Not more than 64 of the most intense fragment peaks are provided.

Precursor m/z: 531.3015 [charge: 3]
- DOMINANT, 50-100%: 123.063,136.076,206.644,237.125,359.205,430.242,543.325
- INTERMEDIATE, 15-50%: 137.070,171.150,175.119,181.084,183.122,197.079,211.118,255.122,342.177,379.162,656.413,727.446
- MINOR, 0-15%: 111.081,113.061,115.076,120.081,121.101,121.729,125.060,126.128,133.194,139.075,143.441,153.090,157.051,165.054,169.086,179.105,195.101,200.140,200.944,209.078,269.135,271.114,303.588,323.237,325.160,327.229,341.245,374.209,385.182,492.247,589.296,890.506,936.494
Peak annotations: 543.33: y5; 136.08: immonium Y; 430.24: y4; 359.21: y3; 237.13: a2; 175.12: y1; 342.18: y3-NH3; 379.16: b3; 656.41: y6; 727.45: y7; 890.51: y8; 492.25: b4; 374.21: int(PIY); 936.49: b8; 589.30: b5
Suggested sequence: TYNLPIYAILAPSR
Chance of being right: 99%
Elemental formula: C75H118N18O20
Error: +3.6 ppm
Intensity explained: 45%
Species: Pyrococcus furiosus
Order not shown by the fragments: T1-N3, P12-S13

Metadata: The sample is from Pyrococcus furiosus. Sample conditions: material: His-tag affinity eluate from cell lysate; genotype: His-tagged rpoD (RNA polymerase subunit D); treatment: pulldown bait: His-tagged RNA polymerase; time: 12 hours growth; medium: half-strength SME with yeast extract, peptone, pyruvate; setting: 95 °C, anaerobic. Proteolytic enzyme: trypsin. Instrument | Q Exactive HF.